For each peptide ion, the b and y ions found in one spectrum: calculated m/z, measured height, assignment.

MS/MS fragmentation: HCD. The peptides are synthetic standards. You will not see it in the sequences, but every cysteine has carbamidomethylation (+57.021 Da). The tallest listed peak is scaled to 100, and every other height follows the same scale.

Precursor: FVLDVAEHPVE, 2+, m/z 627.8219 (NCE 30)
(148.060,3) = y1
(247.144,97) = b2
(344.182,22) = y3
(360.228,7) = b3
(390.698,3) = y7^2+
(475.255,14) = b4
(481.241,22) = y4
(504.753,4) = y9^2+
(610.283,7) = y5
(681.320,31) = y6
(780.389,30) = y7
(895.416,52) = y8
(911.462,4) = b8
(1008.515,100) = b9
(1107.583,7) = b10

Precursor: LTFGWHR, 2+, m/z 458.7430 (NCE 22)
(175.119,9) = y1
(215.139,42) = b2
(278.143,1) = y4^2+
(312.178,9) = y2
(351.677,93) = y5^2+
(402.201,54) = y6^2+
(419.229,4) = b4
(498.257,10) = y3
(555.279,42) = y4
(605.308,1) = b5
(702.347,100) = y5
(742.367,4) = b6
(803.395,22) = y6

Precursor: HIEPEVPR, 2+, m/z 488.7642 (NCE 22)
(175.119,6) = y1
(251.150,78) = b2
(272.172,4) = y2
(299.171,3) = y5^2+
(371.240,10) = y3
(380.193,26) = b3
(420.235,1) = y7^2+
(597.336,52) = y5
(606.288,8) = b5
(705.357,4) = b6
(726.378,100) = y6
(839.462,27) = y7

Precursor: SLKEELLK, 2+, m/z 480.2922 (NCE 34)
(147.113,72) = y1
(201.123,22) = b2
(260.197,22) = y2
(329.218,2) = b3
(373.281,14) = y3
(380.234,36) = y6^2+
(436.776,15) = y7^2+
(458.261,10) = b4
(502.324,19) = y4
(587.304,17) = b5
(631.366,60) = y5
(700.388,21) = b6
(759.461,100) = y6
(813.472,8) = b7
(872.545,2) = y7

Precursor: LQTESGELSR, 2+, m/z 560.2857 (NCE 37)
(175.119,10) = y1
(242.150,26) = b2
(262.151,7) = y2
(343.198,3) = b3
(375.235,13) = y3
(504.278,3) = y4
(561.299,16) = y5
(648.331,44) = y6
(777.374,24) = y7
(878.421,100) = y8
(1006.480,3) = y9

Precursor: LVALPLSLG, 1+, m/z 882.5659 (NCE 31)
(213.160,25) = b2
(276.155,10) = y3
(284.197,86) = b3
(397.281,11) = b4
(486.292,100) = y5
(494.334,10) = b5
(599.376,10) = y6
(694.450,9) = b7

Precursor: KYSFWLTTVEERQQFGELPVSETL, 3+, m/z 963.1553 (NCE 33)
(132.102,20) = y1
(233.150,100) = y2
(292.166,9) = b2
(362.192,2) = y3
(379.198,7) = b3
(449.224,7) = y4
(526.266,10) = b4
(548.293,3) = y5
(645.345,58) = y6
(712.345,13) = b5
(758.429,8) = y7
(825.429,21) = b6
(834.923,5) = b13^2+
(898.952,22) = b14^2+
(926.477,9) = b7
(972.486,15) = b15^2+
(1000.997,10) = b16^2+
(1027.525,4) = b8
(1065.518,93) = b17^2+
(1122.060,77) = b18^2+
(1126.593,5) = b9
(1170.587,6) = b19^2+
(1220.121,9) = b20^2+
(1255.134,5) = y21^2+
(1255.636,5) = b10
(1328.158,3) = b22^2+